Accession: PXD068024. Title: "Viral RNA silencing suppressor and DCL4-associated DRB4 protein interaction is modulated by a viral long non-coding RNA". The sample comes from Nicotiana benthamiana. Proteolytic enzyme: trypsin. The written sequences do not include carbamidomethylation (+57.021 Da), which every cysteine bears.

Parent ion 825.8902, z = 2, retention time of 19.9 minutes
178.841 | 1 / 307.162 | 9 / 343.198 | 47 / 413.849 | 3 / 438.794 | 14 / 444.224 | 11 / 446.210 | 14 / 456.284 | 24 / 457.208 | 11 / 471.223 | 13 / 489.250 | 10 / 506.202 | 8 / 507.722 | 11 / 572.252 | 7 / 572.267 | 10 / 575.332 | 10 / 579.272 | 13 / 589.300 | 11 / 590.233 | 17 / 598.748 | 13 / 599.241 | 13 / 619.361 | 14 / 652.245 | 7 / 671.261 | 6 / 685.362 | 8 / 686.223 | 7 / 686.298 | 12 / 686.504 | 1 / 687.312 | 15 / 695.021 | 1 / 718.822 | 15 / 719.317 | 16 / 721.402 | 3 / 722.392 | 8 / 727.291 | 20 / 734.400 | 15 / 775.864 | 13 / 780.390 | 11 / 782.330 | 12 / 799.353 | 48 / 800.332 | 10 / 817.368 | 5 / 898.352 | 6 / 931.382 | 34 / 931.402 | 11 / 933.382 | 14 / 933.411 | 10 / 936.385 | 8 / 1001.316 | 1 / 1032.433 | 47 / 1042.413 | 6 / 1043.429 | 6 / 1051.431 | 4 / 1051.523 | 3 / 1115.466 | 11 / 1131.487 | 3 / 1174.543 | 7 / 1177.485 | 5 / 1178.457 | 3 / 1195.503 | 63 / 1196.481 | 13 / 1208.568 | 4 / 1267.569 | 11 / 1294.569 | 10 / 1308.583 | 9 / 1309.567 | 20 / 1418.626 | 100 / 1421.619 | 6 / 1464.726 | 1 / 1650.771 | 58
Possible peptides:
  TLQIYTMNNEHMR (confidence 0.99)
Theoretical neutral mass: 1649.7654 Da
Precursor error: +0.3 ppm
Cleavages seen: 9 of 12
Source protein: AAA-ATPase At3g50940 (LOC107777233, A0A1S3YKD5)
Neutral mass: 1649.766 Da
Order taken from the database: T1-L2, H11-R13
Ions assigned: b3 (343.20); b4 (456.28); y8-H2O++ (507.72); y4 (572.27); y5 (686.30); y11++ (718.82); y11++ isotope (719.32); y6-H2O (782.33); y6 (800.33); precursor-NH3++ (817.37); y7 (931.38); y8 (1032.43); y9-H2O (1177.49); y9-NH3 (1178.46); y9 (1195.50); b10 (1208.57); y10 (1308.58); y11-H2O (1418.63); precursor (1650.77)